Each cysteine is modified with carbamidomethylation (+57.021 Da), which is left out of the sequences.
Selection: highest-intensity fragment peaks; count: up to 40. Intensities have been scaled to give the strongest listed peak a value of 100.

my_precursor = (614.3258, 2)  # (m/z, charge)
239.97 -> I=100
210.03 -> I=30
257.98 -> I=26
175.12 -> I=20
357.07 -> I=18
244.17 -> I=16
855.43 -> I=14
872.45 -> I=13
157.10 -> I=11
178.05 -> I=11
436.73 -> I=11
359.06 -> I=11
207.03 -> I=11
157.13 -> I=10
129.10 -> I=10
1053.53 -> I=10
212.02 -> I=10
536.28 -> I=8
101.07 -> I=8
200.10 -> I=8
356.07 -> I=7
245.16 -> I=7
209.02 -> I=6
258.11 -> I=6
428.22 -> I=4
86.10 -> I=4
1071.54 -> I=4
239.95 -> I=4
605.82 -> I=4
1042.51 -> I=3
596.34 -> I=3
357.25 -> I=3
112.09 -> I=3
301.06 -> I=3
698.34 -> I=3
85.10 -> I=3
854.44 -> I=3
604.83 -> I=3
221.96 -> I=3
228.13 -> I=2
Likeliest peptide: GVAQPLSERDR (strong)
Bond coverage: 4 of 10
Protein match: Glutathione synthetase (gshB, Q9I697)
Neutral mass: 1226.637 Da
Ion assignments: 86.10 [Imm-L/I] | 101.07 [Imm-Q] | 112.09 [Imm-R-NH3] | 129.10 [a2] | 157.10 [b2] | 175.12 [y1] | 228.13 [b3] | 428.22 [y7-NH3++] | 436.73 [y7++] | 536.28 [y9++] | 854.44 [y7-H2O] | 855.43 [y7-NH3] | 872.45 [y7] | 1053.53 [b10]

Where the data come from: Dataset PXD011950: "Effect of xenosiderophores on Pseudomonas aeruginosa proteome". Organism of origin: Pseudomonas aeruginosa PAO1. Sample conditions: strain: PAO1; material: cell lysate; medium: iron-starvation medium. Protease: trypsin. MS used: Q Exactive.